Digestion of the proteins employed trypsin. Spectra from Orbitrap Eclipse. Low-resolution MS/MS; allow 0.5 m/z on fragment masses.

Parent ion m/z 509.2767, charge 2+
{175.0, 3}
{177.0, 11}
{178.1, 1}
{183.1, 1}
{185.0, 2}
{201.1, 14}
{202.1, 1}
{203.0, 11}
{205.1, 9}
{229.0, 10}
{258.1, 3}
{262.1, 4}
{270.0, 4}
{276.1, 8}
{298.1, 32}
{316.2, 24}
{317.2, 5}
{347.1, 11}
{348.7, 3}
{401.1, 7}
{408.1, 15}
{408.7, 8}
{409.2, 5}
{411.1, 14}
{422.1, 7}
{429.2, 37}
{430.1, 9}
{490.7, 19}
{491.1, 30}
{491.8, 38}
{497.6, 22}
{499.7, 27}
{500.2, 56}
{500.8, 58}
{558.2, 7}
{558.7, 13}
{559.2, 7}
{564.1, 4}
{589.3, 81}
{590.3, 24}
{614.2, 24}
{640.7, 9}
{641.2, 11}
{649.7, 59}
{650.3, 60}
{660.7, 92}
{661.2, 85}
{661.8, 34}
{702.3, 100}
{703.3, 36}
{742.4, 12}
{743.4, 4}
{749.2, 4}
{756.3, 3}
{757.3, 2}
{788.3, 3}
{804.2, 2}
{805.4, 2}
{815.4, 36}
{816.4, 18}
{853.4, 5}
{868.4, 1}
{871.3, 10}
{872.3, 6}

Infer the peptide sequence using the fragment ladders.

Since the precursor at m/z 509.2767 has charge 2+, its neutral mass is 1016.539 Da.

y fragments, read from the C-terminus, starting with one water and one proton (19.018):
y2 276.1: +257.1 = a gap, perhaps A + W, or E + K/Q, or R + T
y3 347.1: +71.0 = A
y5 589.3: +242.2 = a gap, perhaps E + L/I, or K/Q + N
y6 702.3: +113.0 = L/I
y7 815.4: +113.1 = L/I
Gap from the last y ion to MH+: 202.1 = a gap, perhaps A + M, or C + V, or D + S, or T + T

b series, N-terminal end first, starting from the mass of a proton (1.007):
b2 203.0: +202.0 = a gap, perhaps A + M, or C + V, or D + S, or T + T
b3 316.2: +113.2 = L/I
b4 429.2: +113.0 = L/I
b5 558.2: +129.0 = E
b7 742.4: +184.2 = a gap, perhaps A + L/I, or P + S
b8 871.3: +128.9 = E
Taking water and the last b ion from MH+ leaves 128.2 = K/Q

b 558.2 plus y 347.1 differs from the neutral mass plus two protons by 113.3 = L/I

That gives [202.0]LLELAE(K/Q); these steps do not settle the rest. Each L may be isoleucine.

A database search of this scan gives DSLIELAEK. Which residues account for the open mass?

202.0 = DS (calculated 202.059)
Whole peptide: calculated 1016.539 Da, measured 1016.539.

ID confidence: almost certain, 99%
Fragment matches:
ion	m/z
a2+	175.0
b2-H2O+	185.0
b2+	203.0
y2-H2O+	258.1
y2+	276.1
b3-H2O+	298.1
b3+	316.2
y3+	347.1
a4+	401.1
y7++	408.1
b4-H2O+	411.1
b4+	429.2
b4+ 13C	430.1
prec-H2O++	500.2
b5+	558.2
y5+	589.3
y5+ 13C	590.3
y6+	702.3
y6+ 13C	703.3
b7+	742.4
b7+ 13C	743.4
y7+	815.4
y7+ 13C	816.4
b8-H2O+	853.4
b8+	871.3
b8+ 13C	872.3